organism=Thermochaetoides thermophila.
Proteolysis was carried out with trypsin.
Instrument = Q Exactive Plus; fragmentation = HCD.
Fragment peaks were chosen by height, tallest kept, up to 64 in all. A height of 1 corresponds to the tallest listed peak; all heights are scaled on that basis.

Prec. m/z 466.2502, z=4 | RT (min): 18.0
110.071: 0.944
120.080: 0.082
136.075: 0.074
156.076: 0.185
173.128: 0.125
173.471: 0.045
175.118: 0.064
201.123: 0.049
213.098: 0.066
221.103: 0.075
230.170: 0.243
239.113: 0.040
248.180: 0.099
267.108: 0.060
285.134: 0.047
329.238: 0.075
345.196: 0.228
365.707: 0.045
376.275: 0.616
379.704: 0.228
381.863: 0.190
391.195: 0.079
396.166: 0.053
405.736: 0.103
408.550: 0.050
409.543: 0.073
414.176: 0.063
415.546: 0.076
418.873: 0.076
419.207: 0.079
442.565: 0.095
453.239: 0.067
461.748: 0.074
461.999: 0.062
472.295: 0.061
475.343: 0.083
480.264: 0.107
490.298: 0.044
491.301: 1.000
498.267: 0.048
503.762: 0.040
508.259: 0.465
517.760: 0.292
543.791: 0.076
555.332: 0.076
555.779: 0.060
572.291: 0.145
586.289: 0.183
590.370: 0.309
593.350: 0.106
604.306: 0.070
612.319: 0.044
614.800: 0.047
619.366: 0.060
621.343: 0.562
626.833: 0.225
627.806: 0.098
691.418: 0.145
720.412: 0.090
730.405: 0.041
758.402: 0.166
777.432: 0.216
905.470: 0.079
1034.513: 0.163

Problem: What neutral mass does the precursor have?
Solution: That works out to 1860.972 Da: (m/z − 1.00728) × 4.

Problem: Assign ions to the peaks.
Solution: 376.275 -> y1 | 491.301 -> y2 | 590.370 -> y3 | 691.418 -> y4 | 345.196 -> b1 | 508.259 -> b2 | 621.343 -> b3 | 758.402 -> b4 | 379.704 -> b4(2+) | 905.470 -> b5 | 453.239 -> b5(2+) | 1034.513 -> b6 | 517.760 -> b6(2+) | 586.289 -> b7(2+) | 391.195 -> b7(3+) | 405.736 -> y5-18(2+) | 543.791 -> y7-18(2+) | 612.319 -> y8-18(2+) | 627.806 -> b8-18(2+) | 480.264 -> a2 | 593.350 -> a3 | 730.405 -> a4 | 461.748 -> p-18(4+) | 461.999 -> p-17(4+) | 173.128 -> internal TV-28 | 201.123 -> internal TV | 221.103 -> internal HT-18 | 239.113 -> internal HT | 267.108 -> internal EH | 285.134 -> internal HF | 396.166 -> internal HFE-18 | 414.176 -> internal HFE | 110.071 -> H immonium | 120.080 -> F immonium | 136.075 -> Y immonium | 230.170 -> intact tag

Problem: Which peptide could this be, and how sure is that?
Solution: (+229.16)-DYLHFEHTVDK(+229.16)
Est. probability: 0.99

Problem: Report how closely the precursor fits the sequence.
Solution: Calc. m/z 466.2517, error -3.2 ppm.

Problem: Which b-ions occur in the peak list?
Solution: b1, b2, b3, b4, b5, b6 and b7.

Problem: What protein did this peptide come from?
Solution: Serine/threonine-protein kinase TOR (CTHT_0046380, G0S9M0, Chaetomium thermophilum), residues 1063 to 1073.